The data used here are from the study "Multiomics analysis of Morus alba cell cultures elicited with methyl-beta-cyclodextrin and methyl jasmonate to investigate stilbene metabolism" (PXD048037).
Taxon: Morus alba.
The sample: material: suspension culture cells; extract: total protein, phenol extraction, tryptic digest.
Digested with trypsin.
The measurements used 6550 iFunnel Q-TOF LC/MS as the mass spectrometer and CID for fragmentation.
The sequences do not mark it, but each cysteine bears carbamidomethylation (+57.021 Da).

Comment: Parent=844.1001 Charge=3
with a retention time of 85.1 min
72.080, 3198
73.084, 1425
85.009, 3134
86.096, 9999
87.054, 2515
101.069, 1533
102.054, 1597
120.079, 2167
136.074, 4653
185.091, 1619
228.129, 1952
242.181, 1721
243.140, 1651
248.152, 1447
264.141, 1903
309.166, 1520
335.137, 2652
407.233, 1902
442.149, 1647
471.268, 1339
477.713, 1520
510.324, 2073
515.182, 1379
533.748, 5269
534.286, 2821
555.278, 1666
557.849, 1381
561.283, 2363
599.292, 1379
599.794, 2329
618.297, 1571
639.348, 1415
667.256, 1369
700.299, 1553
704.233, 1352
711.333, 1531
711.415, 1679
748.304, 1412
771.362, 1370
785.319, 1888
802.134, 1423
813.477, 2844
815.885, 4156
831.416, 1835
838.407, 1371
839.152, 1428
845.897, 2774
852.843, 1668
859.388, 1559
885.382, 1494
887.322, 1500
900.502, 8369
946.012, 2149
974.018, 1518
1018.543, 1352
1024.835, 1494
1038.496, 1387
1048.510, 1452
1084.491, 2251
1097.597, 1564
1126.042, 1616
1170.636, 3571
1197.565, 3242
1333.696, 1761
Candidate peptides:
* NPDDNTQVSLLYGNVSPDDILLK - good, 90%
Elemental formula: C110H176N28O40 | Precursor error: +7.3 ppm | Bond coverage: 7 of 22 | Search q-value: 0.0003 | Order not shown by the fragments: N1-D4, N5-Q7, V8-L10, G13-V15, P17-K23
Fragment annotation: 72.08 -> immonium V, 86.10 -> immonium L/I, 87.05 -> a1, 136.07 -> immonium Y, 335.14 -> int(YGN), 407.23 -> y7^2, 442.15 -> b4, 785.32 -> b7, 813.48 -> y7, 838.41 -> precursor-17^3, 900.50 -> y8, 1084.49 -> b10, 1170.64 -> y11, 1197.57 -> b11, 1333.70 -> y12